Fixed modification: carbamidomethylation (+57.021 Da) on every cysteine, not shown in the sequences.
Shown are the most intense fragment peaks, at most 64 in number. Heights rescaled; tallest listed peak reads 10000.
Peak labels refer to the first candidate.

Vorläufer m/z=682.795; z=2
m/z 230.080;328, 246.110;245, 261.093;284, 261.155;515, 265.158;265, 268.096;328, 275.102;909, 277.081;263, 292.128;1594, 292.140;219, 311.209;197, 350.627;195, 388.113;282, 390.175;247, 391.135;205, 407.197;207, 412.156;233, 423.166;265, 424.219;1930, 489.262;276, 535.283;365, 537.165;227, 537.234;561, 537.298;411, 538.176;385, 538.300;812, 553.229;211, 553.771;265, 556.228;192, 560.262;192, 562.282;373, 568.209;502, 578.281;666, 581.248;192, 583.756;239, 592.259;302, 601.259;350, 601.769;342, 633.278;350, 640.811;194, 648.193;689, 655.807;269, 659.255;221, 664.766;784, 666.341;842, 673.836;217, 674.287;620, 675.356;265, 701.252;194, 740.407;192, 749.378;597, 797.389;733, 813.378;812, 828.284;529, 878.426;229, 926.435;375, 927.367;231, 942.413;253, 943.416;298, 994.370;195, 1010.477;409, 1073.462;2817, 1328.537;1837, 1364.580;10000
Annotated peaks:
261.155  y2 +NK
424.219  y3 +Y
537.298  y4 +I
666.341  y5 +E
797.389  y6 +M
926.435  y7 +E
1073.462  y8 +M(+15.99)
537.234  y8^2+
601.259  y9^2+ +Q
292.128  b2 +YQ
568.209  b4 +M(+15.99)E
828.284  b6 +ME
407.197  y3-NH3
592.259  y9-H2O^2+
275.102  b2-NH3
674.287  precursor-NH3^2+
1364.580  precursor
537.165  int. M(+15.99)EME
Candidates:
* YQM(+15.99)EMEIYNK | toss-up
* YQMEM(+15.99)EIYNK | toss-up
The doubt is over which residue is modified.
Organism: Saccharomyces cerevisiae

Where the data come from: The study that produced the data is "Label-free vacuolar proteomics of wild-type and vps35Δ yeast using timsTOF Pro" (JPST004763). Organism of origin: Saccharomyces cerevisiae. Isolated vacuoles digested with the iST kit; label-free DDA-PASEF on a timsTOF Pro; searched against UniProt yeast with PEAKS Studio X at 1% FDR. Sample details: strain: BY4741; material: isolated vacuoles; genotype: vps35 deletion; time: stationary phase. Proteins were cut into peptides with trypsin. For these measurements the instrument was timsTOF Pro.